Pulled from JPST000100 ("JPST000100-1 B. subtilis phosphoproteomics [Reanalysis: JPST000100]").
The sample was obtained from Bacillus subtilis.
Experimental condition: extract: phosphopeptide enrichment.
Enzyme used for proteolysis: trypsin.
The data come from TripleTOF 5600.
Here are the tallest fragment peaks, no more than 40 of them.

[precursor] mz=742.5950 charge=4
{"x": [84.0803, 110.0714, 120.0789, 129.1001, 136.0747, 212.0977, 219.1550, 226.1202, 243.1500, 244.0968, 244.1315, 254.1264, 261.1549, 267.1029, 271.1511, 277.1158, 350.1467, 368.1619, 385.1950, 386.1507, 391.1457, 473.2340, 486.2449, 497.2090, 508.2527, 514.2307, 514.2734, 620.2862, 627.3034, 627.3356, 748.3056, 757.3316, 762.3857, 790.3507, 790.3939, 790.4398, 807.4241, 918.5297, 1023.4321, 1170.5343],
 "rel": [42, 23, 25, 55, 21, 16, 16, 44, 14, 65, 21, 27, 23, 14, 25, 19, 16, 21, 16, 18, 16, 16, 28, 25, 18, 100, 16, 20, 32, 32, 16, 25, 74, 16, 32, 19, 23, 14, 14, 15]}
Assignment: NRNEIYKNEFVFNEFEHHETENK
Confidence: 0.90
PTMs: none
Theoretical neutral mass: 2966.3583 Da
Intensity explained: 54%
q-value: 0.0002
Source protein: Uncharacterized protein YddK (yddK, P96648)
Protein positions: 60-82
Neutral mass: 2966.351 Da
Assigned peaks:
84.0803	immonium K-NH3
110.0714	immonium H
120.0789	immonium F
136.0747	immonium Y
244.1315	y2-NH3
254.1264	b2-NH3
261.1549	y2
271.1511	b2
277.1158	internal EF
368.1619	b3-NH3
385.1950	b3
473.2340	y4-H2O
497.2090	b4-NH3
508.2527	b8-NH3++
514.2307	b4
620.2862	y5
762.3857	a6
790.3939	b6
1023.4321	y8
1170.5343	y9